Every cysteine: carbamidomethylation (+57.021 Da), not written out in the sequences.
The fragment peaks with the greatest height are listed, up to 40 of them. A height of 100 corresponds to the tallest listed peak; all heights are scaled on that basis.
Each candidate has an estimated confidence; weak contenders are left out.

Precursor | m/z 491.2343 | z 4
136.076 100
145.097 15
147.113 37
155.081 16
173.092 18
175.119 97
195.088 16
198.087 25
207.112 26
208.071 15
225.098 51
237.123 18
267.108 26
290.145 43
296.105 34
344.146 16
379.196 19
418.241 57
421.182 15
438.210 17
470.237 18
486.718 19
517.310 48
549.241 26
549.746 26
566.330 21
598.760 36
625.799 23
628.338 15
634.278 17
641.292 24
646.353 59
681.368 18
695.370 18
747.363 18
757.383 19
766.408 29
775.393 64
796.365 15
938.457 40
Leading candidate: [Carbamyl]-KHELQANCYEEVKDR (confidence 0.99)
Modifications: carbamylation on the N-terminus | Chemical formula: C81H128N26O29S | Theoretical neutral mass: 1960.9061 Da | Mass error: +1.0 ppm | Matched intensity: 53% | Protein match: Cofilin-1 (CFL1, P23528) | Residues: 132-146 | Neutral mass: 1960.908 Da
Matched peaks: 136.076 (imm. Y) | 175.119 (y1) | 775.393 (y6) | 646.353 (y5) | 418.241 (y3) | 517.310 (y4) | 290.145 (y2) | 938.457 (y7) | 267.108 (int. HE) | 549.746 (y8++) | 379.196 (y6-H2O++) | 757.383 (y6-H2O) | 438.210 (b3) | 628.338 (y5-H2O) | 421.182 (b3-NH3)

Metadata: In terms of species, the sample is from Homo sapiens. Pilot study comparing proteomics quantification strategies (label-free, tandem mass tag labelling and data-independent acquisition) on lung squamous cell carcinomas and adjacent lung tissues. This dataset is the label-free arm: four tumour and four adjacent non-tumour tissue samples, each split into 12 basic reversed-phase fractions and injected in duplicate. Recorded for this sample: material: lung tissue; clinical group: lung squamous cell carcinoma tumor; method: label-free LC-MS/MS, Q Exactive, basic reversed-phase fractionation; fraction: bRPLC fraction 12. How were the ions fragmented? By HCD.